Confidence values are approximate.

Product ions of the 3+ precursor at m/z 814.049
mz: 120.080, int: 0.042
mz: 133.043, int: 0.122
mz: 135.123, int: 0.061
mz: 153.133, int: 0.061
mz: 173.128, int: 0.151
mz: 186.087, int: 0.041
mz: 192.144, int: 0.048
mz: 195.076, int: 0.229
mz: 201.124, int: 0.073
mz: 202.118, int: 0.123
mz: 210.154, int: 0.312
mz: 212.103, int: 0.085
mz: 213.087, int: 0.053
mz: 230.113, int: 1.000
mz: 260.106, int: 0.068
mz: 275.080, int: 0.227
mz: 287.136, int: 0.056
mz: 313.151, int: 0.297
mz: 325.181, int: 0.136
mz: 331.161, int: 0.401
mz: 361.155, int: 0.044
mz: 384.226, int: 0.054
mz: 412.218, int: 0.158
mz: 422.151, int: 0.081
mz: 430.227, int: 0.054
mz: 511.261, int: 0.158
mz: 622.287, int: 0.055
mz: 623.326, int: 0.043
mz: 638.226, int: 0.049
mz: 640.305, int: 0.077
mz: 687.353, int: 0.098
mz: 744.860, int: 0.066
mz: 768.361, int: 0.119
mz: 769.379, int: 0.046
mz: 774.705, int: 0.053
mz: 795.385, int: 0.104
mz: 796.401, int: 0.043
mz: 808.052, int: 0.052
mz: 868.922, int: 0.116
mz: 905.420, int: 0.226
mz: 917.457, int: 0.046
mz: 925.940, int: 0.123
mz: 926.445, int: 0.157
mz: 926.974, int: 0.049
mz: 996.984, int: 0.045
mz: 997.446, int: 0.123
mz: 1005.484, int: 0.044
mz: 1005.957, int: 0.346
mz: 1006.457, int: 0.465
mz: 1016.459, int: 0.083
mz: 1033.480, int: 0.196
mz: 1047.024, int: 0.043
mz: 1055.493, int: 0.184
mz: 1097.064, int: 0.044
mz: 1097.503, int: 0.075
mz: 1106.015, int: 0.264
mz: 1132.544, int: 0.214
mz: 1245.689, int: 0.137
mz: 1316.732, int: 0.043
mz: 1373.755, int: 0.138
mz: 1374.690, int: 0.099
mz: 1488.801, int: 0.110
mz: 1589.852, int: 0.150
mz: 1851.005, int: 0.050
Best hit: TQTVC(cam)NFTDGALVQHQEWDGK(+6) (very high, 99%)
Modified residues: carbamidomethylation on C5 and a heavy SILAC label on K21
Elemental formula: C98[13C]6H156N30O36S
Cleavages seen: 17 of 20
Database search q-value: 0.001
Neutral mass: 2439.125 Da
Order taken from the database: T1-Q2, G10-L12
Annotation:
m/z 230.113: b2
m/z 1006.457: y17++ isotope
m/z 331.161: b3
m/z 1005.957: y17++
m/z 210.154: y2
m/z 313.151: b3-H2O
m/z 1106.015: y19++
m/z 275.080: internal C(cam)N
m/z 905.420: y7
m/z 1132.544: y9
m/z 1033.480: y8
m/z 1055.493: y18++
m/z 511.261: y4
m/z 412.218: b4-H2O
m/z 926.445: y16++ isotope
m/z 173.128: internal TV-CO
m/z 325.181: y3
m/z 997.446: y17-NH3++
m/z 202.118: a2
m/z 925.940: y16++
m/z 133.043: imm(C(cam))
m/z 768.361: y6
m/z 868.922: y15++
m/z 795.385: y14++
m/z 687.353: y12++
m/z 212.103: b2-H2O
m/z 1016.459: y8-NH3
m/z 422.151: internal C(cam)NF
m/z 640.305: y5
m/z 1097.503: y19-NH3++
m/z 201.124: internal TV
m/z 260.106: internal VC(cam)
m/z 744.860: y13++
m/z 153.133: y1
m/z 135.123: y1-H2O
m/z 622.287: y5-H2O
m/z 430.227: b4
m/z 213.087: b2-NH3
m/z 808.052: precursor-H2O+++
m/z 192.144: y2-H2O
m/z 361.155: internal TVC(cam)
m/z 120.080: imm(F)

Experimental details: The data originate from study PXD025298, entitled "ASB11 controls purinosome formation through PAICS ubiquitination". The sample originates from Homo sapiens. Conditions of this sample: material: kidney cells; treatment: proteasome inhibitor MG132; dose: 1 mM; time: 16 hours; medium: SILAC DMEM with 10% dialyzed fetal bovine serum; extract: K-ε-GG ubiquitin remnant peptide enrichment; method: SILAC (heavy Arg10/Lys6 vs light), Orbitrap Elite; silac mix: ASB11 overexpression (heavy) vs empty vector (light). For digestion, trypsin was used. Fragmentation type: HCD.